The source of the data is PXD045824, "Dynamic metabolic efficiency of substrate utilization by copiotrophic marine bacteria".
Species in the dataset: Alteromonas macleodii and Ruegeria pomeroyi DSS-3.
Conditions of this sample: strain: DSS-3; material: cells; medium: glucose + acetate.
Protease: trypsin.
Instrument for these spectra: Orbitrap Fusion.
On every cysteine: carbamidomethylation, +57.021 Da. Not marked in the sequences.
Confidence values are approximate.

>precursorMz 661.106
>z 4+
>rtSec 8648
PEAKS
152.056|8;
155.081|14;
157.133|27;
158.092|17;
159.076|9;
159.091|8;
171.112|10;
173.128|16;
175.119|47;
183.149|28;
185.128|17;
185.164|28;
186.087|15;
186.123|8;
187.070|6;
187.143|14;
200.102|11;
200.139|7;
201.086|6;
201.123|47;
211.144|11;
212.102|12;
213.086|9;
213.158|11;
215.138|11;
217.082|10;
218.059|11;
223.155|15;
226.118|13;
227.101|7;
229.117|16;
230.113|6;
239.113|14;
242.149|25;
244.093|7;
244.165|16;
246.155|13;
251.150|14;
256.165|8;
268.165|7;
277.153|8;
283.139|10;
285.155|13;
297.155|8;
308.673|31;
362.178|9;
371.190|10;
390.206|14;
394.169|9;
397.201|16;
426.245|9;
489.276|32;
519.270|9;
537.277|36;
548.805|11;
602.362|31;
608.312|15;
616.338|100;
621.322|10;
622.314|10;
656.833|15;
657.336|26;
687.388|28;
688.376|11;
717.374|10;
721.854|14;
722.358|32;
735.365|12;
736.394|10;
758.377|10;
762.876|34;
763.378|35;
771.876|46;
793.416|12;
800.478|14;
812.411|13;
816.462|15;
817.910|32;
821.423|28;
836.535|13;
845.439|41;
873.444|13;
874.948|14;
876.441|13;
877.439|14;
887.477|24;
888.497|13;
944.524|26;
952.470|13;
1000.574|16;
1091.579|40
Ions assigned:
158.09: y1-NH3
175.12: y1
223.16: a2
251.15: b2
308.67: y5 2+
616.34: y5
621.32: b11 2+
656.83: b12 2+
762.88: b14-H2O 2+
763.38: b14-H2O 2+ 13C
771.88: b14 2+
812.41: b15-H2O 2+
816.46: y7
821.42: b7
845.44: y16-H2O 2+
1000.57: y9
Proposed peptide: HIADLDRLSGYAETVLATVPESKR (90%)
Chemical formula: C115H189N33O38; Theoretical neutral mass: 2640.3871 Da; Backbone bonds with an ion: 9 of 23; From protein: Manganese ABC transporter, periplasmic protein (sitA, Q5LN46); Taxon: Ruegeria pomeroyi